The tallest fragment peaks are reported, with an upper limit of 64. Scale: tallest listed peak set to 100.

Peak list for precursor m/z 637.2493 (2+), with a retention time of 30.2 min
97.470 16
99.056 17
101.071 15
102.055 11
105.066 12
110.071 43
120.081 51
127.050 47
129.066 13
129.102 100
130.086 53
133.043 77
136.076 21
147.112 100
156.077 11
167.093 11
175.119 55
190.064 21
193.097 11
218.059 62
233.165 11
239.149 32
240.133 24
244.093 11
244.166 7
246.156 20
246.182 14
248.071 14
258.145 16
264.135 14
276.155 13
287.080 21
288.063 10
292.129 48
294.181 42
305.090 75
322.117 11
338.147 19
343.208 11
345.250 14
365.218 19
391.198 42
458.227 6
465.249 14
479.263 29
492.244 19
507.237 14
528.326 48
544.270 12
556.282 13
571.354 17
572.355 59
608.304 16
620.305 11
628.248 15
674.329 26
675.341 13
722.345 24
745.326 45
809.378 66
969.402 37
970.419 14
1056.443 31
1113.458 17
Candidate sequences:
1. C[+57.0215]GSC[+57.0215]SNENAFK: 99%
Molecular formula: C49H76N16O20S2; Calculated monoisotopic mass: 1272.4863 Da; Intensity explained: 50%; Cleavages seen: 10 of 10; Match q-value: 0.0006
Fragment annotation:
  102.055 imm(E)
  120.081 imm(F)
  129.102 y1-H2O
  130.086 y1-NH3
  133.043 a1
  147.112 y1
  190.064 a2
  218.059 b2
  244.093 internal NE
  248.071 internal SC[+57.0215]
  287.080 b3-H2O
  294.181 y2
  305.090 b3
  365.218 y3
  479.263 y4
  608.304 y5
  628.248 prec-H2O^2
  722.345 y6
  809.378 y7
  969.402 y8
  1056.443 y9
  1113.458 y10

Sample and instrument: Sample species: Mus musculus. Experimental condition: genotype: wild type. The peptides result from digestion with trypsin. Peptides were fragmented with HCD and the spectra were recorded on Q Exactive Plus.